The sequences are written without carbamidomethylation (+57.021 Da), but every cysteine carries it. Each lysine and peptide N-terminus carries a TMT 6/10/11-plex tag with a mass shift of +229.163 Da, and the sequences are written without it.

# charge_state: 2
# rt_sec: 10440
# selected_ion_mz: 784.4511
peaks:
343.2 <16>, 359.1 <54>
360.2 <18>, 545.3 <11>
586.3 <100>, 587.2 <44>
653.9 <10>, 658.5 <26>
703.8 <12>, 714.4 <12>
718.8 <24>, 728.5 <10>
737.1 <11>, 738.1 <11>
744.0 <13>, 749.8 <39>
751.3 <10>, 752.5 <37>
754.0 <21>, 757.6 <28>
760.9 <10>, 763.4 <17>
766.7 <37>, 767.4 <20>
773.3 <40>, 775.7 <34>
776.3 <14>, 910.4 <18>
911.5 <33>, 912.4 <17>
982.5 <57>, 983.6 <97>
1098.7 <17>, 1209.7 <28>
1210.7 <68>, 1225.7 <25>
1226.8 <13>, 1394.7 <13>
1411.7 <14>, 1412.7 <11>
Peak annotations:
mz,ion
343.2,b1
359.1,y3
360.2,y3 iso1
545.3,y5
586.3,b3
587.2,b3 iso1
658.5,y6
714.4,b5
757.6,y7
775.7,parent-H2O²⁺
776.3,parent-NH3²⁺
910.4,b7
911.5,y9
912.4,y9 iso1
982.5,y10
1209.7,b10
1225.7,y12
1226.8,y12 iso1
Possible identities:
* IQDAGPVLADALR: 99%
Calculated monoisotopic mass: 1566.8932 Da | Bonds covered: 8 of 12 | Protein match: Hydroxyacid-oxoacid transhydrogenase, mitochondrial (Adhfe1, Q4QQW3) | Residues: 396-408 | Neutral mass: 1566.888 Da

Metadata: The sample originates from Rattus norvegicus. Liver homogenised, or plasma depleted of six abundant proteins; SDS denaturation, TCEP/iodoacetamide, acetone precipitation, trypsin/LysC digest, TMT labelling, high-pH reversed-phase fractionation into 8 fractions; nanoLC C18 75 cm, Orbitrap Fusion Lumos SPS-MS3. Sample details: strain: Han Wistar (RjHan:WI); time: 12 weeks on diet; diet: CDAA and CSAA animals mixed in one TMT plex. Peptides were generated by digestion with trypsin. Data were collected with CID fragmentation on Orbitrap Fusion Lumos. Fragments were measured at unit resolution, so match them within 0.5 m/z.